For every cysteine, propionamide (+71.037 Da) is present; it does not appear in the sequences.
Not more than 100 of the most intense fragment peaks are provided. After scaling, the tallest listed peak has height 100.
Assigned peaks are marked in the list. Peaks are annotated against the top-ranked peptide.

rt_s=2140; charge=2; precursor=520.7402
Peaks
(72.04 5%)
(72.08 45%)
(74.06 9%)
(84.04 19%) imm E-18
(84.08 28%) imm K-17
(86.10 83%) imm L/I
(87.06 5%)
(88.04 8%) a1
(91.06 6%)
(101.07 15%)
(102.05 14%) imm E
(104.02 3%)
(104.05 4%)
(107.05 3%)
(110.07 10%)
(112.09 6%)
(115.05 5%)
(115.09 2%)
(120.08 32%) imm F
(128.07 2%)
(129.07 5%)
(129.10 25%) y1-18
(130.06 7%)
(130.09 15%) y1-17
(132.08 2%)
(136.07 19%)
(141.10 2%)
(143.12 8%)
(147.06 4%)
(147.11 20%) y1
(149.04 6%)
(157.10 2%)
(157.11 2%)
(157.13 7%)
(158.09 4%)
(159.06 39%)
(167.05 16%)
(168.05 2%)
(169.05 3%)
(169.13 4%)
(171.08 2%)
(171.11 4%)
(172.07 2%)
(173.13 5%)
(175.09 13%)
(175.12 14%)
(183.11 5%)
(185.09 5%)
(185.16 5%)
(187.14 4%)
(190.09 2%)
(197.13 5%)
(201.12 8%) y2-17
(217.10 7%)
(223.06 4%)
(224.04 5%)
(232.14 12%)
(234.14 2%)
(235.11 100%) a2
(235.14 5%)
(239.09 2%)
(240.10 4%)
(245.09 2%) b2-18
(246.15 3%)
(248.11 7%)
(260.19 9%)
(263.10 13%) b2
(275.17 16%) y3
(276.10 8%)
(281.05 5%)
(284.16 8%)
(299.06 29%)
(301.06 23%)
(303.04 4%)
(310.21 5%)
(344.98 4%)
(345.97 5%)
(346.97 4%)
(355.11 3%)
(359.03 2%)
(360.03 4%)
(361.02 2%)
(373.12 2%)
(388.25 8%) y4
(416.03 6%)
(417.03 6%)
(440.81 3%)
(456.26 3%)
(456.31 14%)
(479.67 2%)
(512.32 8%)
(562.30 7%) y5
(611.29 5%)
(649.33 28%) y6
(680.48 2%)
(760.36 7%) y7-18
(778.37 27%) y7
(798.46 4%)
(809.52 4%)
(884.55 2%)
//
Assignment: DFESCLGAK, 0.99
Modifications: only the fixed ones; Formula: C44H69N11O16S; Calculated mass: 1039.4644 Da; Error: +1.3 ppm; Explained intensity: 46%; Bonds covered: 6 of 8; Source protein: Cytoplasmic aconitate hydratase (ACO1, P21399); Taxon: Homo sapiens; Precursor neutral mass: 1039.466 Da; Stretches of unproven order: D1-F2, G7-A8

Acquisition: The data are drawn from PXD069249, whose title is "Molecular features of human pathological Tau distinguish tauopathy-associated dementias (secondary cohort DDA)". The material is from Homo sapiens. Proteolysis was carried out with trypsin. Measured on Q Exactive HF (HCD).